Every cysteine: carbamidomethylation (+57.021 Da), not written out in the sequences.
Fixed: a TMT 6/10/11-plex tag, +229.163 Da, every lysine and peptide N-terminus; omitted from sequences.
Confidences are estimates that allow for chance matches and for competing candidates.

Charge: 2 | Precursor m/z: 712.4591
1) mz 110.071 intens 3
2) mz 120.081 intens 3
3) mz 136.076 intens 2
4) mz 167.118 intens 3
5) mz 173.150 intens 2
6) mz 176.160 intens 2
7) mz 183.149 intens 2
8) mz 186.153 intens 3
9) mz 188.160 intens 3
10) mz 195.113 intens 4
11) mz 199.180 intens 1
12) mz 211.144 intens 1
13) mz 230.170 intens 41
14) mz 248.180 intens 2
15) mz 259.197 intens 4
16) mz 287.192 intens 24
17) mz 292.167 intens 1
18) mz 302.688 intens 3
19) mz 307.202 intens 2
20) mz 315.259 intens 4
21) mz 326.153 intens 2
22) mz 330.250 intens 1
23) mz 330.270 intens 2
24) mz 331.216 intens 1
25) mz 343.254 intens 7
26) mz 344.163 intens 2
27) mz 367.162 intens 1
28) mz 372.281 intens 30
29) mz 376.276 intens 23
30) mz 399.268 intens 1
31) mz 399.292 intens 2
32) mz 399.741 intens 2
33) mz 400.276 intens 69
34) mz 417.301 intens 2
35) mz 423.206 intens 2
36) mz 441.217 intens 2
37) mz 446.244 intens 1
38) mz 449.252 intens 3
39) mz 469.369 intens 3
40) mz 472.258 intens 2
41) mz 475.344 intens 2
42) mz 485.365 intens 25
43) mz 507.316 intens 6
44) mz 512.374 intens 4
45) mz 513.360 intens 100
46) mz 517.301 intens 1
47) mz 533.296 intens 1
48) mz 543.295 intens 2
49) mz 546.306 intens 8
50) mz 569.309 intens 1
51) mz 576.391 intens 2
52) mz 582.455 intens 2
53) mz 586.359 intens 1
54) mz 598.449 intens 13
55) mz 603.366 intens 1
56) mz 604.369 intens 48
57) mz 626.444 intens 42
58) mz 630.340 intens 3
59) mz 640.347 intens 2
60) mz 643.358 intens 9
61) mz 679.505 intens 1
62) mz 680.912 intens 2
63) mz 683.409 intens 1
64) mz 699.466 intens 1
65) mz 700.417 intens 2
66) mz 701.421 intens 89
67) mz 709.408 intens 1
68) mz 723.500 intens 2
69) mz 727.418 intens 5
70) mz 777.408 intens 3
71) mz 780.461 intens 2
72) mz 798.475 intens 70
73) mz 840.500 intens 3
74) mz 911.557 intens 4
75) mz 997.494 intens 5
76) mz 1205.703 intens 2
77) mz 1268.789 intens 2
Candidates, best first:
1. GLLLPPPMK: near certain
Theoretical neutral mass: 1422.9038 Da | Precursor mass error: -0.1 ppm | Explained intensity: 83% | Bond coverage: 8 of 8 | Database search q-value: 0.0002 | Protein match: Eukaryotic translation initiation factor 5B (EIF5B, O60841) | Protein positions: 903-911 | Precursor neutral mass: 1422.904 Da
Fragment matches: 376.276 = y1 | 507.316 = y2 | 604.369 = y3 | 701.421 = y4 | 798.475 = y5 | 399.741 = y5^2 | 911.557 = y6 | 287.192 = b1 | 400.276 = b2 | 513.360 = b3 | 626.444 = b4 | 723.500 = b5 | 586.359 = y3-H2O | 683.409 = y4-H2O | 259.197 = a1 | 372.281 = a2 | 485.365 = a3 | 598.449 = a4 | 167.118 = int. PP-CO | 183.149 = int. LP-CO | 195.113 = int. PP | 211.144 = int. LP | 292.167 = int. PPP | 326.153 = int. PPM | 423.206 = int. PPPM | 230.170 = cleaved tag

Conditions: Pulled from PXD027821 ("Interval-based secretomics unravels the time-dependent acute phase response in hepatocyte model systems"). Sample source (organism): Homo sapiens. Conditions of this sample: material: secretome (cell culture supernatant). Peptides were generated by digestion with trypsin. Acquired on Q Exactive.